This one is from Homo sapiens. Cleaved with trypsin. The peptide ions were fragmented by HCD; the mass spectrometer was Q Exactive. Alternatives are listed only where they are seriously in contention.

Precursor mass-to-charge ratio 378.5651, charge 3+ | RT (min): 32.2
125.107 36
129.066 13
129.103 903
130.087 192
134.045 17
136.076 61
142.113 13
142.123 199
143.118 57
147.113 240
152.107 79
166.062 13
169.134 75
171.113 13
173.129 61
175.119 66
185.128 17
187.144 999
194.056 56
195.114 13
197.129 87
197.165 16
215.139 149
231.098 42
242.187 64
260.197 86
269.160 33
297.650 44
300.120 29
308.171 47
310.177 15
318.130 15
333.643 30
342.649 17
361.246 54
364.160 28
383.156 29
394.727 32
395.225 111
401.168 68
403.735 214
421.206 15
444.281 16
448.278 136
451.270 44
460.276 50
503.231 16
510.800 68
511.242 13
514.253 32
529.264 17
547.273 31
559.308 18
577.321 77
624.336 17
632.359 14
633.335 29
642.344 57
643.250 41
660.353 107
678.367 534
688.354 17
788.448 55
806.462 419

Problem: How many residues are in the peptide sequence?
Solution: It contains 10 residues.

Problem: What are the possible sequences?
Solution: LTIKTESTLK - high, 99%

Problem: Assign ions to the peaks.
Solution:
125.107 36 n/a
129.066 13 n/a
129.103 903 y1-H2O
130.087 192 y1-NH3
134.045 17 n/a
136.076 61 n/a
142.113 13 n/a
142.123 199 n/a
143.118 57 n/a
147.113 240 y1
152.107 79 n/a
166.062 13 n/a
169.134 75 n/a
171.113 13 n/a
173.129 61 n/a
175.119 66 n/a
185.128 17 n/a
187.144 999 a2
194.056 56 n/a
195.114 13 n/a
197.129 87 b2-H2O
197.165 16 n/a
215.139 149 b2
231.098 42 int TE
242.187 64 y2-H2O
260.197 86 y2
269.160 33 n/a
297.650 44 n/a
300.120 29 int TES-H2O
308.171 47 n/a
310.177 15 n/a
318.130 15 int TES
333.643 30 n/a
342.649 17 n/a
361.246 54 y3
364.160 28 n/a
383.156 29 n/a
394.727 32 y7-H2O 2+
395.225 111 y7-NH3 2+
401.168 68 n/a
403.735 214 y7 2+
421.206 15 n/a
444.281 16 int TIKT
448.278 136 y4
451.270 44 y8-H2O 2+
460.276 50 y8 2+
503.231 16 n/a
510.800 68 y9 2+
511.242 13 n/a
514.253 32 n/a
529.264 17 n/a
547.273 31 n/a
559.308 18 y5-H2O
577.321 77 y5
624.336 17 n/a
632.359 14 n/a
633.335 29 n/a
642.344 57 n/a
643.250 41 n/a
660.353 107 y6-H2O
678.367 534 y6
688.354 17 n/a
788.448 55 y7-H2O
806.462 419 y7

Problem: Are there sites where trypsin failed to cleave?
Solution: 1; cleavage was missed after K4.